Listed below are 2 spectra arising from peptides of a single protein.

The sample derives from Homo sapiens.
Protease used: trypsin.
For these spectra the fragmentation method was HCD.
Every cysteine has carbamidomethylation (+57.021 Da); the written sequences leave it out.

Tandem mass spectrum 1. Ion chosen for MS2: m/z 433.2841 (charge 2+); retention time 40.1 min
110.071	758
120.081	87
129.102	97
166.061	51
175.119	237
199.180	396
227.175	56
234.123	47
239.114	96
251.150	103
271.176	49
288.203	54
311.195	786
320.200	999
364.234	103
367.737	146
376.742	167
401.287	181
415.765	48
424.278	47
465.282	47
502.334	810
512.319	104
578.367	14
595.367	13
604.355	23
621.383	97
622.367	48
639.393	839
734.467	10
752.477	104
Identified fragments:
110.071 immonium H
175.119 y1
199.180 a2
227.175 b2
239.114 internal HT
251.150 internal LH
271.176 y2-NH3
288.203 y2
311.195 y5-H2O++
320.200 y5++
364.234 b3
367.737 y6-H2O++
376.742 y6++
401.287 y3
424.278 prec-H2O++
465.282 b4
502.334 y4
578.367 b5
621.383 y5-H2O
622.367 y5-NH3
639.393 y5
734.467 y6-H2O
752.477 y6
Rank 1: LLHTLLR (confidence 99%)

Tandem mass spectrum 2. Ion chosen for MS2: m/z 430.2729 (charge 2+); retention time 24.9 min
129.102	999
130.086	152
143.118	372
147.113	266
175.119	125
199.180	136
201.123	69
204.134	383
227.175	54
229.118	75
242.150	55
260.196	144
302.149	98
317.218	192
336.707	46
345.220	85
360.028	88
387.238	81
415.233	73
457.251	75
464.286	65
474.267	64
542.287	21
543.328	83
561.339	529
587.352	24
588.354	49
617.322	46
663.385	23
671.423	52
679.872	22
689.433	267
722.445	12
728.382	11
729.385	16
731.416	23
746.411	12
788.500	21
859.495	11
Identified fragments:
129.102 y1-H2O
130.086 y1-NH3
143.118 a2
147.113 y1
260.196 y2
302.149 internal PFG
317.218 y3
336.707 y6-NH3++
345.220 y6++
415.233 internal PFGL
464.286 y4
543.328 b5
561.339 y5
689.433 y6
788.500 y7
Rank 1: AVKPFGLK (confidence 99%)

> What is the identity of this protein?
Fatty acid synthase (FASN, P49327).